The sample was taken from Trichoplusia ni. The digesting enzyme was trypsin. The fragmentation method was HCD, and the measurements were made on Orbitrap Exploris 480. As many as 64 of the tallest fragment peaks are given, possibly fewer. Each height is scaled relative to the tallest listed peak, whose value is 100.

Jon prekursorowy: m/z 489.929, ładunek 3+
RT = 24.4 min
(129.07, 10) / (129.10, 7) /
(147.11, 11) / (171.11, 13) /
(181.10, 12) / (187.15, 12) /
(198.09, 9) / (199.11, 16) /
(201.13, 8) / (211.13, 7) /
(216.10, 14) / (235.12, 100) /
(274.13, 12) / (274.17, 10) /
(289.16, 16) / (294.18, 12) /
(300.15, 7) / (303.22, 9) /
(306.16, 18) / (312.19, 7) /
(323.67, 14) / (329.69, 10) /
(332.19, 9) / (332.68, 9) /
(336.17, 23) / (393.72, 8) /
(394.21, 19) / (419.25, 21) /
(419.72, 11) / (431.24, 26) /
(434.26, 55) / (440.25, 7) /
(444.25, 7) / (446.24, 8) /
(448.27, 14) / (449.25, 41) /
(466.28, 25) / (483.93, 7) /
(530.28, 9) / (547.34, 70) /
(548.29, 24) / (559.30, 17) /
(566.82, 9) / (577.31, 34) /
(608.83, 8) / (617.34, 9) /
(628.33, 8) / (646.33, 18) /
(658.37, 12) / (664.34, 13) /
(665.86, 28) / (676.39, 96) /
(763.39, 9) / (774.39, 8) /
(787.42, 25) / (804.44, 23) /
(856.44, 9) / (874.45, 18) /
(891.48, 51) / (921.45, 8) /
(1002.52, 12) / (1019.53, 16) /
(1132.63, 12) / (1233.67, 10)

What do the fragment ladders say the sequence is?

Precursor m/z = 489.929, charge = 3+, neutral mass = 1466.765 Da.

y series from the C-terminal end, starting value H2O + H+ (19.018):
y1 147.11: +128.09 = K
y2 303.22: +156.11 = R
y3 434.26: +131.04 = M
y4 547.34: +113.08 = L/I
y5 676.39: +129.05 = E
y6 804.44: +128.05 = Q
y7 891.48: +87.04 = S
y8 1019.53: +128.05 = Q
y9 1132.63: +113.10 = L/I
y10 1233.67: +101.04 = T
Going from the last y ion to the whole peptide (MH+): 234.10 = a gap that could be A + Y, or F + S, or H + P

In the b series, reading runs from the N-terminus and begins at a proton (1.007):
b2 235.12: +234.11 = a gap that could be A + Y, or F + S, or H + P
b3 336.17: +101.05 = T
b4 449.25: +113.08 = L/I
b5 577.31: +128.06 = Q
b6 664.34: +87.03 = S
b8 921.45: +257.11 = a gap that could be A + W, or E + Q

Combined: <234.11>TLQSQELMRK. These steps give only the mass of each gap. Each L may be isoleucine.

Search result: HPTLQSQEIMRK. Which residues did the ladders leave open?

234.11 = HP (calculated 234.112)
Peptide mass: 1466.766 Da (calculated).

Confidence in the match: 99%
Ions assigned:
| m/z | ion |
|---|---|
| 129.10 | y1-H2O |
| 147.11 | y1 |
| 171.11 | int. PT-CO |
| 181.10 | int. PT-H2O |
| 198.09 | int. QS-H2O |
| 199.11 | int. PT |
| 216.10 | int. QS |
| 235.12 | b2 |
| 274.17 | y4²⁺ |
| 289.16 | b5²⁺ |
| 294.18 | int. PTL-H2O |
| 303.22 | y2 |
| 312.19 | int. PTL |
| 323.67 | b6-H2O²⁺ |
| 329.69 | y5-H2O²⁺ |
| 332.68 | b6²⁺ |
| 336.17 | b3 |
| 393.72 | y6-H2O²⁺ |
| 394.21 | y6-NH3²⁺ |
| 431.24 | b4-H2O |
| 434.26 | y3 |
| 440.25 | int. PTLQ |
| 444.25 | y11³⁺ |
| 446.24 | y7²⁺ |
| 449.25 | b4 |
| 483.93 | prec-H2O³⁺ |
| 530.28 | int. EIMR |
| 547.34 | y4 |
| 559.30 | b5-H2O |
| 566.82 | y9²⁺ |
| 577.31 | b5 |
| 608.83 | y10-NH3²⁺ |
| 617.34 | y10²⁺ |
| 646.33 | b6-H2O |
| 658.37 | y5-H2O |
| 664.34 | b6 |
| 665.86 | y11²⁺ |
| 676.39 | y5 |
| 774.39 | b7-H2O |
| 787.42 | y6-NH3 |
| 804.44 | y6 |
| 874.45 | y7-NH3 |
| 891.48 | y7 |
| 921.45 | b8 |
| 1002.52 | y8-NH3 |
| 1019.53 | y8 |
| 1132.63 | y9 |
| 1233.67 | y10 |